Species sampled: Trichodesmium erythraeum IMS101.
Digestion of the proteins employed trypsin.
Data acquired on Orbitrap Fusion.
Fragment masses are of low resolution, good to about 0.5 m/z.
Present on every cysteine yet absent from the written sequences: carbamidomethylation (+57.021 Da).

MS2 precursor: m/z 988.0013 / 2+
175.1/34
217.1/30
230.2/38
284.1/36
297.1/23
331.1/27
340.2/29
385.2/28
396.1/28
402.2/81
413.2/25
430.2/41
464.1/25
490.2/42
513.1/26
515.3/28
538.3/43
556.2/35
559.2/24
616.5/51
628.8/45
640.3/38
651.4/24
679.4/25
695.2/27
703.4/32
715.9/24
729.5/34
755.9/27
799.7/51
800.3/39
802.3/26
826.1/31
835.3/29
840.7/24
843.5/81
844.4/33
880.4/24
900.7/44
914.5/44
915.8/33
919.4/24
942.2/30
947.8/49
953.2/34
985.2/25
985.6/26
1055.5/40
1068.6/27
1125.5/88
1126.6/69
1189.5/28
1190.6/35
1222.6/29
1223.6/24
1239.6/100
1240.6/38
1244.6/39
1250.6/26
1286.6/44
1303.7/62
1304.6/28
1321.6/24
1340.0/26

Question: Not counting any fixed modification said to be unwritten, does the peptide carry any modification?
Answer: Yes. Reportable: oxidation on M9.

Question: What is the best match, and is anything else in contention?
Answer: ELTDNVNGM(ox)AANLTLQVR
Confidence: confident, 99%

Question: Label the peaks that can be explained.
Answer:
mz,ion
175.1,y1
385.2,y3-NH3
402.2,y3
515.3,y4
556.2,b5-NH3
616.5,y5
729.5,y6
843.5,y7
844.4,y7 M+1
914.5,y8
985.6,y9
1189.5,y11
1303.7,y12
1304.6,y12 M+1

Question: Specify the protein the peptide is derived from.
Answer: Methyl-accepting chemotaxis sensory transducer (Tery_4229, Q10WZ4), residues 318 to 335.